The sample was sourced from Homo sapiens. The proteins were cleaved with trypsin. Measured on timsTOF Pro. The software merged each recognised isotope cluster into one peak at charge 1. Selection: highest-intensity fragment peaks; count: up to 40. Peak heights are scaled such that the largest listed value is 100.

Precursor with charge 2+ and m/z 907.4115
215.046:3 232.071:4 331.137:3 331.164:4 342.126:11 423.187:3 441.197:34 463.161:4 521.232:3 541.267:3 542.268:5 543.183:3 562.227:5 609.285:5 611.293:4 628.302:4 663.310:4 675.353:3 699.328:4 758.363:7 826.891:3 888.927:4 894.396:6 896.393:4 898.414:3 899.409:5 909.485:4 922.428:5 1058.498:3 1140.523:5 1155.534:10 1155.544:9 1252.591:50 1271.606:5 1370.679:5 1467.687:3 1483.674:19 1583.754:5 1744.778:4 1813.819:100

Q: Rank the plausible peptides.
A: CQVSGSPPHYFYWSR [almost certain, 99%]

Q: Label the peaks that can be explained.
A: 215.046 (b2-NH3), 232.071 (b2), 521.232 (y7-NH3²⁺), 562.227 (b6), 611.293 (y4), 758.363 (y5), 894.396 (int. PHYFYW), 898.414 (parent-H2O²⁺), 1155.534 (y8), 1252.591 (y9), 1483.674 (y12), 1813.819 (parent)

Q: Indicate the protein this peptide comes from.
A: Basement membrane-specific heparan sulfate proteoglycan core protein (HSPG2, P98160), residues 1698 to 1712.

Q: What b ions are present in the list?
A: b2 and b6.

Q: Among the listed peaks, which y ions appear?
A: y4, y5, y8, y9 and y12.